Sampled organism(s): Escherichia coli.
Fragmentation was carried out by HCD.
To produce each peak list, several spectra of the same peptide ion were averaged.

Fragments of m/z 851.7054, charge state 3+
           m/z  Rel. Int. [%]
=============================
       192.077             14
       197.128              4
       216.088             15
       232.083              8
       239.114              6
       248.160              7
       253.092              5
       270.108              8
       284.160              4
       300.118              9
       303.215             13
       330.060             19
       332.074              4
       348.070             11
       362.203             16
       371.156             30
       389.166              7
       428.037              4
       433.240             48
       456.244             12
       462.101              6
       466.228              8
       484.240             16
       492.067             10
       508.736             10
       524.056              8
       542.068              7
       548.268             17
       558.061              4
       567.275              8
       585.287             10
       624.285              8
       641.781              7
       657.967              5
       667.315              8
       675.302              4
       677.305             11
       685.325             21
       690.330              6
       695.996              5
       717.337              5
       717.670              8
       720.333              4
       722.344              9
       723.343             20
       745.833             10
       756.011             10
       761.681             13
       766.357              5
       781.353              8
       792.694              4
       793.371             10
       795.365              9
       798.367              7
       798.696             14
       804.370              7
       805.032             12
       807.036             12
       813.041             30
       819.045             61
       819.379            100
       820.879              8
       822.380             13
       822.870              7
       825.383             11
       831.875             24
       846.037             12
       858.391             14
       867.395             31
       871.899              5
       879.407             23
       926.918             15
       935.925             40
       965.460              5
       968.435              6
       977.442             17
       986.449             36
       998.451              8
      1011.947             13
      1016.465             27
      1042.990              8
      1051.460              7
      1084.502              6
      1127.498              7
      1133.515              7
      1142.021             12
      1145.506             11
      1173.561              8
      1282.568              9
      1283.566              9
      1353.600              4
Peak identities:
| m/z | ion |
|---|---|
| 248.160 | y_2 |
| 362.203 | y_4 |
| 433.240 | y_5 |
| 548.268 | y_6 |
| 685.325 | y_7 |
| 822.380 | y_8 |
| 879.407 | y_9 |
| 1016.465 | y_10 |
| 508.736 | y_10²⁺ |
| 1145.506 | y_11 |
| 1282.568 | y_12 |
| 641.781 | y_12²⁺ |
| 1353.600 | y_13 |
| 677.305 | y_13²⁺ |
| 745.833 | y_14²⁺ |
| 781.353 | y_15²⁺ |
| 831.875 | y_16²⁺ |
| 867.395 | y_17²⁺ |
| 935.925 | y_18²⁺ |
| 986.449 | y_19²⁺ |
| 1042.990 | y_20²⁺ |
| 667.315 | y_7-H2O |
| 804.370 | y_8-H2O |
| 998.451 | y_10-H2O |
| 1127.498 | y_11-H2O |
| 822.870 | y_16-H2O²⁺ |
| 858.391 | y_17-H2O²⁺ |
| 926.918 | y_18-H2O²⁺ |
| 977.442 | y_19-H2O²⁺ |
| 1084.502 | y_21-H3PO4²⁺ |
| 1142.021 | y_22-H3PO4²⁺ |
| 270.108 | b_3-H2O |
| 371.156 | b_4-H3PO4 |
| 484.240 | b_5-H3PO4 |
| 585.287 | b_6-H3PO4 |
| 722.344 | b_7-H3PO4 |
| 965.460 | b_10-H3PO4 |
| 1173.561 | b_12-H3PO4 |
| 720.333 | b_14-H3PO4²⁺ |
| 1011.947 | b_19-H3PO4²⁺ |
| 819.045 | prec-H3PO4³⁺ |
| 846.037 | prec-NH3³⁺ |
| 239.114 | int TH |
| 253.092 | int HD |
| 819.379 | prec-H3PO4³⁺+i |
| 1283.566 | y_12+i |
Leading candidate: ATDT[+79.9663]LTHATAHAHEHGHHDAGGTK [40%]; ATDTLT[+79.9663]HATAHAHEHGHHDAGGTK [25%]; ATDTLTHAT[+79.9663]AHAHEHGHHDAGGTK [25%]; AT[+79.9663]DTLTHATAHAHEHGHHDAGGTK [10%]
The doubt is over which residue is modified.
Taxon: Escherichia coli